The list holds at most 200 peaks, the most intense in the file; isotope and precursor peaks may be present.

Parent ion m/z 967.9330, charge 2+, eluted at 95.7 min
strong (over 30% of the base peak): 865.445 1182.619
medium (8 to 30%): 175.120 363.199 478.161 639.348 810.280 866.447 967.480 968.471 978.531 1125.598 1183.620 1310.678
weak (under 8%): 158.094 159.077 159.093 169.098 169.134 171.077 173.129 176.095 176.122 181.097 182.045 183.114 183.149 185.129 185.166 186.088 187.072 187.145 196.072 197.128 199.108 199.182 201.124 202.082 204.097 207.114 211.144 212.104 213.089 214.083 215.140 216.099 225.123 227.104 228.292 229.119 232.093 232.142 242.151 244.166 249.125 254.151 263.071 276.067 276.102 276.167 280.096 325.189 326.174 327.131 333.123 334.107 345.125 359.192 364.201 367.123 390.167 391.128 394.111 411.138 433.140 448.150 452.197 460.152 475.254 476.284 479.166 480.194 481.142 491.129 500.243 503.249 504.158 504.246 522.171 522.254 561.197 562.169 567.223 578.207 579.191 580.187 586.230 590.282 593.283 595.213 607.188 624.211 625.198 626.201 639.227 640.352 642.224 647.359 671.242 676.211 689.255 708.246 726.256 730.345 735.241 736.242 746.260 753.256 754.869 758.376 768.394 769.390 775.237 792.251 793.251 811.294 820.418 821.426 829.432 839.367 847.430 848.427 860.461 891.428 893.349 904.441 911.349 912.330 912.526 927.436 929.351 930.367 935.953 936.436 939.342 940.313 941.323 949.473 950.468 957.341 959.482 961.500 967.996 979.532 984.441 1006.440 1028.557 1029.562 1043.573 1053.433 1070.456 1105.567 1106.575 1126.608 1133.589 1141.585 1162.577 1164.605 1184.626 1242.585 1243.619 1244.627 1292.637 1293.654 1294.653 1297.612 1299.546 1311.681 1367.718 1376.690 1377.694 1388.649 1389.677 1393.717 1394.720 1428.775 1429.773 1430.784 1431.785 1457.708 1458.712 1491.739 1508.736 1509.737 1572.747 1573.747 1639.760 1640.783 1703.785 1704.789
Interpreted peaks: 158.094 (y1-NH3), 173.129 (internal LS-CO), 175.120 (y1), 176.122 (y1 iso1), 183.114 (internal LS-H2O), 183.149 (internal IP-CO), 186.088 (internal QG), 199.108 (internal PE-CO), 201.124 (internal LS), 204.097 (a2), 211.144 (internal IP), 214.083 (b2-H2O), 227.104 (internal PE), 232.093 (b2), 263.071 (internal DM[Oxidation]), 276.102 (internal M[Oxidation]Q), 276.167 (y2), 333.123 (internal M[Oxidation]QG), 334.107 (internal SMD), 345.125 (b3-H2O), 363.199 (y3), 364.201 (y3 iso1), 390.167 (internal PEY), 391.128 (internal DM[Oxidation]Q), 394.111 (internal MDM[Oxidation]), 448.150 (internal DM[Oxidation]QG), 460.152 (b4-H2O), 476.284 (y4), 478.161 (b4), 479.166 (b4 iso1), 480.194 (internal M[Oxidation]QGF), 481.142 (internal SMDM[Oxidation]), 503.249 (internal IPEY), 522.171 (internal MDM[Oxidation]Q), 561.197 (b5-CH4SO), 590.282 (internal PEYLS), 607.188 (b5-H2O), 625.198 (b5), 626.201 (b5 iso1), 639.348 (y5), 640.352 (y5 iso1), 689.255 (b6-CH4SO), 735.241 (b6-H2O), 736.242 (b6-H2O iso1), 753.256 (b6), 768.394 (y6), 769.390 (y6 iso1), 793.251 (b7-NH3), 810.280 (b7), 847.430 (y7-H2O), 865.445 (y7), 866.447 (y7 iso1), 893.349 (b8-CH4SO), 929.351 (a8), 939.342 (b8-H2O), 940.313 (b8-NH3), 941.323 (b8-NH3 iso1), 957.341 (b8), 961.500 (y8-NH3), 978.531 (y8), 979.532 (y8 iso1), 1125.598 (y9), 1126.608 (y9 iso1), 1164.605 (y10-H2O), 1182.619 (y10), 1183.620 (y10 iso1), 1184.626 (y10 iso2), 1293.654 (y11-NH3), 1294.653 (y11-NH3 iso1), 1310.678 (y11), 1311.681 (y11 iso1), 1393.717 (y12-CH4SO), 1394.720 (y12-CH4SO iso1), 1457.708 (y12), 1458.712 (y12 iso1), 1508.736 (y13-CH4SO), 1509.737 (y13-CH4SO iso1), 1572.747 (y13), 1573.747 (y13 iso1), 1703.785 (y14), 1704.789 (y14 iso1)
Peptide matches:
* [Carbamidomethyl]-SSMDM[Oxidation]QGFIPEYLSTR (65%)
Observed mass: 1933.851 Da

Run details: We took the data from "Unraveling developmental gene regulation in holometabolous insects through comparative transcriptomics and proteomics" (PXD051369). Sample species: Bombyx mori. Sample details: material: whole animal; time: pupa, day 3 post-pupation; stage: pupa. The proteins had been digested by trypsin. Which instrument and fragmentation? Orbitrap Exploris 480 and HCD.